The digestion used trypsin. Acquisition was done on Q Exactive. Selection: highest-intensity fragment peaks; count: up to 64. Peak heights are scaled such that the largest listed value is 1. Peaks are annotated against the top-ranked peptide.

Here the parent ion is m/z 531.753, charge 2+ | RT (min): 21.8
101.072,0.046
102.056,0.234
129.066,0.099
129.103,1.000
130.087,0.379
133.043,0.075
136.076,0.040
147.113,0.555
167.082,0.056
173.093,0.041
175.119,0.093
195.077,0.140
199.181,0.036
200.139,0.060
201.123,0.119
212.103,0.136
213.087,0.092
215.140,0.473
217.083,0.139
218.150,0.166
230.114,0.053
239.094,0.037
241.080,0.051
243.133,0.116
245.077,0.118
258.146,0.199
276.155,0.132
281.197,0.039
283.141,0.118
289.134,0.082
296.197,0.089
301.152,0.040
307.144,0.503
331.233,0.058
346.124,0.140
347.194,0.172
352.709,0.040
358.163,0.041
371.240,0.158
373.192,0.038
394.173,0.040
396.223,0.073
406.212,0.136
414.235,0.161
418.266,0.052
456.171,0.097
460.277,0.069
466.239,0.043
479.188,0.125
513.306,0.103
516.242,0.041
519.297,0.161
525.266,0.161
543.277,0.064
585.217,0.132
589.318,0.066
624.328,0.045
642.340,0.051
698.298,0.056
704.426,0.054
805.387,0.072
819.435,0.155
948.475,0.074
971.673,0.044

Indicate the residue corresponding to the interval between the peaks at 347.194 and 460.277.
Gap 113.083: leucine or isoleucine (L/I), residue mass 113.084.

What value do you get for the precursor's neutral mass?
Using (m/z − 1.00728) × 2, the mass is 1061.491 Da.

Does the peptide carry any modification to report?
No modifications to list.

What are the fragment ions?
{"a1+": 101.072, "Imm-E": 102.056, "y1-H2O+": 129.103, "y1-NH3+": 130.087, "y1+": 147.113, "a2+": 230.114, "b2-NH3+": 241.080, "y2-H2O+": 258.146, "y2+": 276.155, "internal-ETD": 346.124, "y3+": 347.194, "internal-DEL": 358.163, "b4-H2O+": 456.171, "y4+": 460.277, "b5-H2O+": 585.217, "y5+": 589.318, "b6-H2O+": 698.298, "y7+": 805.387}

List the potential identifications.
QETDELAEK [99%]

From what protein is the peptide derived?
DNA gyrase subunit A (gyrA, A0AA87NPH2, Treponema medium), residues 474 to 482.

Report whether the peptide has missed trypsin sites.
None were missed.